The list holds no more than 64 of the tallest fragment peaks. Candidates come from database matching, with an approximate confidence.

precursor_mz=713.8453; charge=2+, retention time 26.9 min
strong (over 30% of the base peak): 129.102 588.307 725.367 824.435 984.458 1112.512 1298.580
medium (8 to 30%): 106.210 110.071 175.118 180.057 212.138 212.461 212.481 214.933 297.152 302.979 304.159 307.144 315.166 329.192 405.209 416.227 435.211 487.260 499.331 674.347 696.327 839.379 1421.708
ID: KGEQC[+57.0215]VHTASGPR [very high]
Calculated monoisotopic mass: 1425.6783 Da; Precursor mass error: -1.6 ppm; Share of listed intensity explained: 64%; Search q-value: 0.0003; Organism: Homo sapiens; Neutral mass: 1425.676 Da; Order not shown by the fragments: G2-E3, G11-P12
Ions assigned: 725.367 -> y7; 824.435 -> y8; 984.458 -> y9; 588.307 -> y6; 1112.512 -> y10; 1298.580 -> y12; 175.118 -> y1; 487.260 -> y5; 416.227 -> y4; 110.071 -> imm H; 315.166 -> b3; 297.152 -> b3-H2O; 839.379 -> b7; 329.192 -> y3

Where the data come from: Sample: Homo sapiens. Conditions of this sample: material: cultured cells incubated with human plasma; treatment: human plasma and biotin (TurboID proximity labeling); extract: streptavidin pull-down of biotinylated proteins. Proteins were cut into peptides with trypsin. How were the spectra acquired? On Q Exactive, using HCD.